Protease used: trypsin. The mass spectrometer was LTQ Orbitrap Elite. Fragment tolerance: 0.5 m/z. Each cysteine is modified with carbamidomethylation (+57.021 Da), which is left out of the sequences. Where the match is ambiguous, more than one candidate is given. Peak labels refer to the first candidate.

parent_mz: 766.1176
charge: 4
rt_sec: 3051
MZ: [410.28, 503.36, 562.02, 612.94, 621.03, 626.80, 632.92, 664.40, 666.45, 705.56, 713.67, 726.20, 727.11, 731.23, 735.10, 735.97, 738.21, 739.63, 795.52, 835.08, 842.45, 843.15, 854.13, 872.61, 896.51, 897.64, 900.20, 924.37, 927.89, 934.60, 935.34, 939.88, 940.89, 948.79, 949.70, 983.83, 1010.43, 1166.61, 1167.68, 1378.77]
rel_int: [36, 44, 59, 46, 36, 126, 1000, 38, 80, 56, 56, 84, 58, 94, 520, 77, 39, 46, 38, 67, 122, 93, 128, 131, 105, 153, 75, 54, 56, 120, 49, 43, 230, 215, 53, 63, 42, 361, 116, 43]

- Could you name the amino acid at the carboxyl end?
  Arginine, written R.

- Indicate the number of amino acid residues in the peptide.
  26 amino acid residues.

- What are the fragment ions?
  y5 at 666.45, y7 at 896.51, y10^2+ at 612.94, y12^2+ at 735.10, y14^2+ at 842.45, y15^2+ at 900.20, y16^2+ at 948.79, y21^3+ at 835.08, y23^3+ at 897.64, y24^3+ at 940.89, y25^3+ at 983.83, b10 at 1166.61, b12 at 1378.77, y16-H2O^3+ at 626.80, y24-H2O^3+ at 934.60, y22^3+ or b22^3+ at 854.13, b10 13C at 1167.68

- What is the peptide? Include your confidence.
  LEEMGFKDTDPDSKPFSLQETYEAKR
Match confidence: 99%
Lower-ranked matches: -

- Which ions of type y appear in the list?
  y5, y7, y10, y12, y14, y15, y16, y21, y23, y24 and y25.

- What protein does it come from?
  Septin-11 (Septin11, B3GNI6), residues 302 to 327; number of other genes with the same peptide: 1.